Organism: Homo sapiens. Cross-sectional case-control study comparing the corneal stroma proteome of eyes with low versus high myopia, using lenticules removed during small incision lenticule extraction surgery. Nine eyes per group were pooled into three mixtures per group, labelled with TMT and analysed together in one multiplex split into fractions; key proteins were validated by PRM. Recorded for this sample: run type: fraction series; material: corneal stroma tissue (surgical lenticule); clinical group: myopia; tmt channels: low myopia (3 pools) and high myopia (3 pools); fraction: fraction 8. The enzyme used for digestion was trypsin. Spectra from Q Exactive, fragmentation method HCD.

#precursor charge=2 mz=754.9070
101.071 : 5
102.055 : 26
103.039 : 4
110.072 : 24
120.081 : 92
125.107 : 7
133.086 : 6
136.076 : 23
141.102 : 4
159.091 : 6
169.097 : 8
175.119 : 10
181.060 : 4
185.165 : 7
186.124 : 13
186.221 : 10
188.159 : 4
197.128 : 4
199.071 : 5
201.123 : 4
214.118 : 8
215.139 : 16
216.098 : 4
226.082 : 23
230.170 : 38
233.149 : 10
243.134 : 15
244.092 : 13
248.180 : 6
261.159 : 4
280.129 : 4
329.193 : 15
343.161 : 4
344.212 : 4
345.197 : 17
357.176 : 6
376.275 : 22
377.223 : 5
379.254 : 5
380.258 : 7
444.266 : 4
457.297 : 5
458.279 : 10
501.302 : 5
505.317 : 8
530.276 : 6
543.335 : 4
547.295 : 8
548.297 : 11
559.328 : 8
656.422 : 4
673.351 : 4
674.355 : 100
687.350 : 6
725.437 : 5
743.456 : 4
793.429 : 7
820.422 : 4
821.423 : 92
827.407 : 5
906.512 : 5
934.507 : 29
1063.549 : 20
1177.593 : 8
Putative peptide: [TMT6plex]-DLTDFLENVLT 0.99
Modified residues: a TMT 6/10/11-plex tag on the N-terminus; Chemical formula: C65[13C]4H110N13[15N]O23; Calculated mass: 1507.7973 Da; Mass error: +1.4 ppm; Intensity explained: 67%; Bond coverage: 9 of 10; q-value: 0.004; Source protein: Collagen alpha-3(VI) chain (COL6A3, P12111); Neutral mass: 1507.799 Da; Specificity: one end was not made by the enzyme
Labelled peaks:
m/z 102.055: y(1)-H2O
m/z 120.081: imm. F
m/z 186.124: internal NV-CO
m/z 214.118: internal NV
m/z 215.139: y(2)-H2O
m/z 216.098: internal EN-CO
m/z 226.082: internal EN-H2O
m/z 230.170: cleaved tag
m/z 233.149: y(2)
m/z 243.134: internal LE
m/z 244.092: internal EN
m/z 261.159: internal FL
m/z 343.161: internal ENV
m/z 345.197: b(1)
m/z 357.176: internal LEN
m/z 458.279: b(2)
m/z 559.328: b(3)
m/z 674.355: b(4)
m/z 793.429: a(5)
m/z 821.423: b(5)
m/z 906.512: a(6)
m/z 934.507: b(6)
m/z 1063.549: b(7)
m/z 1177.593: b(8)